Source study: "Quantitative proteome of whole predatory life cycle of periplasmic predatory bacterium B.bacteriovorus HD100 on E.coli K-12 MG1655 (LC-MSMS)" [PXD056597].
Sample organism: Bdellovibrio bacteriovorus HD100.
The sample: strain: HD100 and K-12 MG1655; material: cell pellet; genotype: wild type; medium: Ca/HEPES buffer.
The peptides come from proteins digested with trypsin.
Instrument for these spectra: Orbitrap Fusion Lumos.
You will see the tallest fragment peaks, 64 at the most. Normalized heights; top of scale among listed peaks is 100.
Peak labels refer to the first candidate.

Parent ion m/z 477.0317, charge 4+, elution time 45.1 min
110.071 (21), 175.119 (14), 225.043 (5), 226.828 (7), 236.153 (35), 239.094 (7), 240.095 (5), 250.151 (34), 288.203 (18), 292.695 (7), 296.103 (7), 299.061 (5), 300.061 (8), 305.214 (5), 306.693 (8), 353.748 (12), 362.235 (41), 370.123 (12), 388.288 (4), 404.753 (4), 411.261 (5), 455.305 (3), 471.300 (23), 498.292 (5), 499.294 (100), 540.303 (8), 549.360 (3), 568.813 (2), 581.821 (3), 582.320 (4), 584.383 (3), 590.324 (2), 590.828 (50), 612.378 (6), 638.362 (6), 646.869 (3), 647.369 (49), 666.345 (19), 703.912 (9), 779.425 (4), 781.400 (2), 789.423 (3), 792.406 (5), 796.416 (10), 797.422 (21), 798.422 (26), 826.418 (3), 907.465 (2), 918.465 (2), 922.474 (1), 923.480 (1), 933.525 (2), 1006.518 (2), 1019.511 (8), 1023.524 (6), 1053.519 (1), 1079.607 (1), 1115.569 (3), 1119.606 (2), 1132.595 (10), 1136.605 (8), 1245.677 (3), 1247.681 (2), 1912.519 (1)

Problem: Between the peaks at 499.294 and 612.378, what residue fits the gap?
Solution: Delta = 113.084; match: leucine or isoleucine (L/I) (residue mass 113.084).

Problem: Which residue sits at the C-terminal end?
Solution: Arginine, R.

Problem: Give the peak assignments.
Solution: 110.07: H immonium | 175.12: y1 | 250.15: b2++ | 305.21: intact tag | 306.69: b3++ | 353.75: y3++ | 362.24: b1 | 404.75: b5-H2O++ | 411.26: y4++ | 471.30: a2 | 499.29: b2 | 540.30: y6++ | 581.82: y7-H2O++ | 582.32: y7-NH3++ | 584.38: a3 | 590.83: y7++ | 612.38: b3 | 638.36: y8-H2O++ | 647.37: y8++ | 703.91: y9++ | 933.53: y5-NH3 | 1079.61: y6

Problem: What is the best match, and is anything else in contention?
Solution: (tmtpro)-GHILTEEDK(tmtpro)VR (0.99)

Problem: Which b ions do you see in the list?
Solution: b1, b2 and b3.

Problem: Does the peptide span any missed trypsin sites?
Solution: The enzyme failed to cut after K9, giving a count of 1.